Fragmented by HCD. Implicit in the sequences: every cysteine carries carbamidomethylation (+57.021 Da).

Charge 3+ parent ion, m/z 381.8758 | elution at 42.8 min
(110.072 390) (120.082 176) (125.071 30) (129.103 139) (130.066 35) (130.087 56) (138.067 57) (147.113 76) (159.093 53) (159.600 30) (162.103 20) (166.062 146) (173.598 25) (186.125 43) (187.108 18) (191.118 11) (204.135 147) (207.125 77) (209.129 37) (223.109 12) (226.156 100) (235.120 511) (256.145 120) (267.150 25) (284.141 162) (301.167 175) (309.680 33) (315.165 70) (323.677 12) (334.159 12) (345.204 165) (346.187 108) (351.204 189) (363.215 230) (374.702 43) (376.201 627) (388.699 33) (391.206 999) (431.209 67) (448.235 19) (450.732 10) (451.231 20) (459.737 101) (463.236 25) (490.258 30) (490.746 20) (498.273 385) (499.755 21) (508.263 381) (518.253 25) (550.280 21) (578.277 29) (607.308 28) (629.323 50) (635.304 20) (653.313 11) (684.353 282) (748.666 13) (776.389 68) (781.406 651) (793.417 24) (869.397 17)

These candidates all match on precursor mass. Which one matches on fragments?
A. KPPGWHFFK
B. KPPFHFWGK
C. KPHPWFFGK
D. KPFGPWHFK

Answer: C, KPHPWFFGK. Counting the matched b and y ions gives 4 for A, 5 for B, 13 for C and 4 for D.

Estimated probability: 99%
Fragment ions: 110.072 = immonium H, 120.082 = immonium F, 129.103 = y1-18, 130.087 = y1-17, 147.113 = y1, 159.093 = immonium W, 173.598 = b3-17^2, 186.125 = y2-18, 187.108 = y2-17, 204.135 = y2, 207.125 = PH-28 internal, 209.129 = b2-17, 226.156 = b2, 235.120 = PH internal, 256.145 = PW-28 internal, 284.141 = PW internal, 315.165 = b5-17^2, 323.677 = b5^2, 334.159 = WF internal, 345.204 = b3-18, 346.187 = b3-17, 351.204 = y3, 363.215 = b3, 376.201 = precursor-17^3, 388.699 = b6-17^2, 391.206 = y6^2, 431.209 = PWF internal, 459.737 = y7^2, 490.746 = b8-17^2, 498.273 = y4, 499.755 = y8-17^2, 508.263 = y8^2, 518.253 = PHPW internal, 578.277 = PWFF internal, 629.323 = b5-17, 635.304 = PWFFG internal, 684.353 = y5, 776.389 = b6-17, 781.406 = y6, 793.417 = b6